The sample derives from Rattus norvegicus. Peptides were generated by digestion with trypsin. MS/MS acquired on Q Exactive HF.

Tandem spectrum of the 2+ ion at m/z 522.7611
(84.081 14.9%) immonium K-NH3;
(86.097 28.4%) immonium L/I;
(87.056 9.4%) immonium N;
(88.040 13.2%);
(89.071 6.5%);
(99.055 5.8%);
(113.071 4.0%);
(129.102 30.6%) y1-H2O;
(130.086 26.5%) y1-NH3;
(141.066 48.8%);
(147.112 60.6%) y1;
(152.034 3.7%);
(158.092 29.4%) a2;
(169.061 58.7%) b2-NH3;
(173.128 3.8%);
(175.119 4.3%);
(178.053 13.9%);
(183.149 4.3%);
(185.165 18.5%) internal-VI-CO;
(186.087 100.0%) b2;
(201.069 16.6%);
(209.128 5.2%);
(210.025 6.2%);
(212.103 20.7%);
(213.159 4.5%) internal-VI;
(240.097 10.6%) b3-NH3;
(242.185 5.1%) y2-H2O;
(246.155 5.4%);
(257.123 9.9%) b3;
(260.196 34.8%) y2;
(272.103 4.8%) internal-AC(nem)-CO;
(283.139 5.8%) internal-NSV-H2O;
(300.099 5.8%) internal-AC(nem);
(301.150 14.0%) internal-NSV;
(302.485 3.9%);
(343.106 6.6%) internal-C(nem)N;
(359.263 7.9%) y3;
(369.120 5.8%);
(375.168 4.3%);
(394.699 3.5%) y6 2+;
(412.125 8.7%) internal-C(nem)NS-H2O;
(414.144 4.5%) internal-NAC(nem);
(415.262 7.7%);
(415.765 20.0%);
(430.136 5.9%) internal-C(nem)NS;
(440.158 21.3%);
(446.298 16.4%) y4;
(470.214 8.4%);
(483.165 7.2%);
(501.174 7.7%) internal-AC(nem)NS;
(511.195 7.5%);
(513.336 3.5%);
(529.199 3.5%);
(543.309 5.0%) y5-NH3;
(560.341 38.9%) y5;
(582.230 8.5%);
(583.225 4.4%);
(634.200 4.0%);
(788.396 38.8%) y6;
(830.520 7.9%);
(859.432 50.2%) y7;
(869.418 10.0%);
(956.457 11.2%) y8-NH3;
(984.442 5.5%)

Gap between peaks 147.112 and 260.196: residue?
A gap of 113.084 fits leucine or isoleucine (L/I), residue mass 113.084.

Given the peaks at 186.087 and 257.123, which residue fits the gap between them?
The gap comes to 71.036. The residue that fits is alanine (A), residue mass 71.037.

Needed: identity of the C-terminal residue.
It is lysine (K).

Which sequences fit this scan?
ANAC(nem)NSVIK, high, 99%

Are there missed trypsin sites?
Missed sites: 0.

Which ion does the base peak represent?
mz=186.087; ion=b2; description=the first 2 residues (AN), charge 1+

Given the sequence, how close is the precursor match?
From the calculated m/z, 522.7608, an error of +0.6 ppm follows.

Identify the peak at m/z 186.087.
m/z 186.087 corresponds to b2, i.e. the first 2 residues (AN), charge 1+.